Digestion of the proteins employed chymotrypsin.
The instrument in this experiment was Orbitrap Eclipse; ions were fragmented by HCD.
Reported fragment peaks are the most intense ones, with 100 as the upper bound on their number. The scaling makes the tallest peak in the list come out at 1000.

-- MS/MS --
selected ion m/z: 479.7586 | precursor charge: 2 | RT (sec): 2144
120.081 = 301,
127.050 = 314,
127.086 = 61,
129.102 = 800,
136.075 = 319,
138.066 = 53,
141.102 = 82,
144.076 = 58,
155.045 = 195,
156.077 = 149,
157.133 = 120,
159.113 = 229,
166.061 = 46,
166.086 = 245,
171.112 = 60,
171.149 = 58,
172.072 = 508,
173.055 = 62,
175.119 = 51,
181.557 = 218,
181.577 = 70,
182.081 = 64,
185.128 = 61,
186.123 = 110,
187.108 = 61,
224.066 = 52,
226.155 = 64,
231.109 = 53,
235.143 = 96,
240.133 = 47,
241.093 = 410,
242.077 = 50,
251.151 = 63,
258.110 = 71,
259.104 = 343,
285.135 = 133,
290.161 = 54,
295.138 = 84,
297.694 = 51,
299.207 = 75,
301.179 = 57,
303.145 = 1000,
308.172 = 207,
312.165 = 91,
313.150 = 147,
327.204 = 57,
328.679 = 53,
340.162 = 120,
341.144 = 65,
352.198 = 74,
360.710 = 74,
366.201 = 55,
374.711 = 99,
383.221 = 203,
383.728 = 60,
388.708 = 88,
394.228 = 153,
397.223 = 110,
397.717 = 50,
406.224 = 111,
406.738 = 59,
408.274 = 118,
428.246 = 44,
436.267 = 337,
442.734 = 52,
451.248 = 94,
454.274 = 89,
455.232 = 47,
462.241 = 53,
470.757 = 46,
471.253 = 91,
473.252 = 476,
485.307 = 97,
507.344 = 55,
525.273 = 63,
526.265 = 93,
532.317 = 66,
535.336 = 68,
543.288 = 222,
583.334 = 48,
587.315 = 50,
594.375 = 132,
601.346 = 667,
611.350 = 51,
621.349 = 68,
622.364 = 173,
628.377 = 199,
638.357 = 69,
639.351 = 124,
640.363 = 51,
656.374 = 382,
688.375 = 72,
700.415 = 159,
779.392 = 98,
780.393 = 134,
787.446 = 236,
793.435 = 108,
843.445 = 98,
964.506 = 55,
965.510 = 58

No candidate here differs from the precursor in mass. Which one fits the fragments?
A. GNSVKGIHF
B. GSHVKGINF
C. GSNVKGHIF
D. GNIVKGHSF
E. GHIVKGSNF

Final answer: A, GNSVKGIHF. Matched fragment ions of the b and y series: 15 for A, 4 for B, 10 for C, 7 for D and 6 for E.

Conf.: high
Peak assignments: y2 = 303.145, y5 = 601.346, b2 = 172.072, y4 = 473.252, b3-H2O = 241.093, b7 = 656.374, b3 = 259.104, internal KGIH = 436.267, Imm-F = 120.081, y1 = 166.086, y7 = 787.446, internal SV-CO = 159.113, b6 = 543.288, internal GIH = 308.172, a7 = 628.377, b2-NH3 = 155.045, y6 = 700.415, y7 2+ = 394.228, y2-H2O = 285.135, b7-NH3 = 639.351, b4-H2O = 340.162, internal KG = 186.123, b8 2+ = 397.223, b8 = 793.435, y8 2+ = 451.248, b6-NH3 = 526.265, precursor-NH3 2+ = 471.253, b8-NH3 2+ = 388.708, internal KGI = 299.207, b7-H2O = 638.357, b4-NH3 = 341.144, b6-H2O = 525.273, internal IH = 251.151, internal SV = 187.108, internal GI = 171.112, a2 = 144.076, y5 2+ = 301.179, a3 = 231.109, y8-NH3 2+ = 442.734, b3-NH3 = 242.077, precursor-H2O 2+ = 470.757